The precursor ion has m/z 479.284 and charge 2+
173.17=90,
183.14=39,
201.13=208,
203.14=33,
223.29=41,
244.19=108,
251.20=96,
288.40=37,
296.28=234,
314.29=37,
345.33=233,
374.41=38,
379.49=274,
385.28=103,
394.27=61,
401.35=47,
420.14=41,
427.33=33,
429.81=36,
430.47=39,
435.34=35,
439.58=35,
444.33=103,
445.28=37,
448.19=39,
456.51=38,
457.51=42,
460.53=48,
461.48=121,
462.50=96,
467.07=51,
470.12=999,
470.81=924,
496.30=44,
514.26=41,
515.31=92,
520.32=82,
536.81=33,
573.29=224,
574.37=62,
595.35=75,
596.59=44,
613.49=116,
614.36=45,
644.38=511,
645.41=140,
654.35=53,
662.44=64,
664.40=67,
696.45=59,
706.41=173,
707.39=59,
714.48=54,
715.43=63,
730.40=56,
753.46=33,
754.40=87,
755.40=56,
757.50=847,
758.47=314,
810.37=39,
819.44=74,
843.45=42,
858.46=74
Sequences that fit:
  VTIAEVTPK (near certain, 99%)
Theoretical neutral mass: 956.5542 Da
Explained intensity: 63%
Bonds covered: 7 of 8
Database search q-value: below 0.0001
Neutral mass: 956.553 Da
Order not fixed by the main ion series: P8-K9
Fragment assignments:
244.19,y2
345.33,y3
444.33,y4
573.29,y5
644.38,y6
757.50,y7
379.49,y7^2
858.46,y8
429.81,y8^2
201.13,b2
314.29,b3
385.28,b4
514.26,b5
613.49,b6
714.48,b7
427.33,y4-17
183.14,b2-18
296.28,b3-18
496.30,b5-18
595.35,b6-18
696.45,b7-18
173.17,a2
470.12,prec-18^2
445.28,y4 13C
574.37,y5 13C
614.36,b6 13C
645.41,y6 13C
758.47,y7 13C

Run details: The study covers Bathymodiolus thermophilus and Bathymodiolus azoricus. Digest: trypsin. Fragment masses are of low resolution, good to about 0.5 m/z.